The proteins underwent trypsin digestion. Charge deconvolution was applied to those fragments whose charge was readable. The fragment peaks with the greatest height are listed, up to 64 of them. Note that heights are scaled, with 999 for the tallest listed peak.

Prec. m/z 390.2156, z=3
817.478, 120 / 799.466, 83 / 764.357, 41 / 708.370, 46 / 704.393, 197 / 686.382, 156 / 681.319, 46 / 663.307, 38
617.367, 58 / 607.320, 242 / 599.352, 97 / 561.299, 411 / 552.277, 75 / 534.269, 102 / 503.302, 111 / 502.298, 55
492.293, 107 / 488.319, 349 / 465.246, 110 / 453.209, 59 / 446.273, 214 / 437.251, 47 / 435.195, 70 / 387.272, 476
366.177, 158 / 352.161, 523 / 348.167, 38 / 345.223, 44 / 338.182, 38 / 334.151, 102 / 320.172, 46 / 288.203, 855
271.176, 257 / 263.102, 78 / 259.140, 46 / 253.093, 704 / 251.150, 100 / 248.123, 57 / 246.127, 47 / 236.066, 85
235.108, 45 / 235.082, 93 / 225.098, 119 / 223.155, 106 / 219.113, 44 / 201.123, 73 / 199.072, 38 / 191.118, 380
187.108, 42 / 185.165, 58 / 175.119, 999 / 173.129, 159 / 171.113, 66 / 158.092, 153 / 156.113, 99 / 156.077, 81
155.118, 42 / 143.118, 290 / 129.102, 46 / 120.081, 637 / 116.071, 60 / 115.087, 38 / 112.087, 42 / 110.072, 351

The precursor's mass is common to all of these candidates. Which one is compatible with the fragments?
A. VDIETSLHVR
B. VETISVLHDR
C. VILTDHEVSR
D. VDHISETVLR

D, namely VDHISETVLR. b and y ions that find a matching peak: 1 for A, 1 for B, 1 for C and 11 for D.

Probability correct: 99%
Fragment matches:
mz,ion
175.119,y1
288.203,y2
253.093,int(DH)
352.161,b3
387.272,y3
110.072,immonium H
488.319,y4
271.176,y2-NH3
704.393,y6
173.129,int(IS-CO)
366.177,int(DHI)
686.382,y6-H2O
158.092,y1-NH3
817.478,y7
225.098,int(DH-CO)
465.246,b4
223.155,int(HI-CO)
334.151,b3-H2O
534.269,b5-H2O
251.150,int(HI)
599.352,y5-H2O
799.466,y7-H2O
552.277,b5
201.123,int(IS)
453.209,int(DHIS)
617.367,y5
437.251,a4
681.319,b6
320.172,int(HIS-H2O)
187.108,a2
112.087,immonium R-NH3
764.357,b7-H2O
338.182,int(HIS)
663.307,b6-H2O